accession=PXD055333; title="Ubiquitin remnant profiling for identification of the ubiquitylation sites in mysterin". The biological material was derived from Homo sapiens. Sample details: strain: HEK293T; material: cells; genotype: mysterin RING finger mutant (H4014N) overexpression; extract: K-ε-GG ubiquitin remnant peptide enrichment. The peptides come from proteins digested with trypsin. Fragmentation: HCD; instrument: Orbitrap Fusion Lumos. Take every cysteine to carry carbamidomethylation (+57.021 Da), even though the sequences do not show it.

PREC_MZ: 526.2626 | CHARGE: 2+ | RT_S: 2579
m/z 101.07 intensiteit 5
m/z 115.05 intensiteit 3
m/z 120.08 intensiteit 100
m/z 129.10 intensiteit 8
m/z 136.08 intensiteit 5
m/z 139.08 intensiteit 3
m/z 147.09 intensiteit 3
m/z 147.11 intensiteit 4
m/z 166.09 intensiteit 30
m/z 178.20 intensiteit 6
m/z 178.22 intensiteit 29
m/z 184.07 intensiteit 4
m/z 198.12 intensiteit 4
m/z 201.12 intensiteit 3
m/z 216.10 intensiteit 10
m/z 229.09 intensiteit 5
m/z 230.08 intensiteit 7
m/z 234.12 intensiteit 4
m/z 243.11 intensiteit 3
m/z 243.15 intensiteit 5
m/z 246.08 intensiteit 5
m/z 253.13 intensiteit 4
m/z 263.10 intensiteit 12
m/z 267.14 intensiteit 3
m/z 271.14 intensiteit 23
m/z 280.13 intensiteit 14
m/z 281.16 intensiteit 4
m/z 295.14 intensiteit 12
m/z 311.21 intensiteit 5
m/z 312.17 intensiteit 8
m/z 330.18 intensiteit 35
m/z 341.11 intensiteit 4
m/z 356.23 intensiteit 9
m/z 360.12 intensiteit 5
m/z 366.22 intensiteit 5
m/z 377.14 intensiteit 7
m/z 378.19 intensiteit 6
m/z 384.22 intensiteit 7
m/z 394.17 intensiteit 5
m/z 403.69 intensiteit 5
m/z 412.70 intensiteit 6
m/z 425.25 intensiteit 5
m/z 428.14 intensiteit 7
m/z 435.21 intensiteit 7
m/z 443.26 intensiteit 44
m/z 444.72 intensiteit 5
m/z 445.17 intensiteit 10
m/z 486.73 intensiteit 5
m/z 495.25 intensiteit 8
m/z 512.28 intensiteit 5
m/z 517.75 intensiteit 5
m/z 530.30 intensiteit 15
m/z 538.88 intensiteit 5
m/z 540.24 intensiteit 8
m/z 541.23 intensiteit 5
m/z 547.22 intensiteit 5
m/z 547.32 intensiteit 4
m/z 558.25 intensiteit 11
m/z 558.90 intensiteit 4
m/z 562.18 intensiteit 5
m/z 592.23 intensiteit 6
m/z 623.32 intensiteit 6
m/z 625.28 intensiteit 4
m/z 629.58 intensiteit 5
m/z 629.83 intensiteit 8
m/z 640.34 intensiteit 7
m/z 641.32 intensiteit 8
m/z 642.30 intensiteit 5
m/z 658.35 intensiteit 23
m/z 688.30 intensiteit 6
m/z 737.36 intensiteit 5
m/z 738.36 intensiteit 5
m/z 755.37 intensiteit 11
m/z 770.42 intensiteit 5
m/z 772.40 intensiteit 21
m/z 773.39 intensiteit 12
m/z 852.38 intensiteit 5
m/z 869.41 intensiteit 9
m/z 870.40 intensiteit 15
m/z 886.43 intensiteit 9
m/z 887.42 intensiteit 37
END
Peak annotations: 166.09 = y1, 280.13 = y2, 394.17 = y3, 330.18 = b2, 443.26 = b3, 530.30 = b4, 658.35 = b5, 772.40 = b6, 886.43 = b7, 263.10 = y2-17, 377.14 = y3-17, 592.23 = y5-17, 312.17 = b2-18, 425.25 = b3-18, 512.28 = b4-18, 640.34 = b5-18, 641.32 = b5-17, 755.37 = b6-17, 378.19 = b6-17^2, 869.41 = b7-17, 435.21 = b7-17^2, 517.75 = precursor-17^2, 216.10 = int(SQ), 229.09 = int(NN), 243.11 = int(QN), 356.23 = int(K[+114.0429]L), 101.07 = Imm-Q, 120.08 = Imm-F
ID: SK[+114.0429]LSQNNF [0.99]
Mods: a diglycine remnant of ubiquitin on K2
Theoretical neutral mass: 1050.5094 Da
Precursor error: +1.2 ppm
Matched intensity: 53%
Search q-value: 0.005
From protein: Non-selective voltage-gated ion channel VDAC3 (VDAC3, Q9Y277)
Neutral mass: 1050.511 Da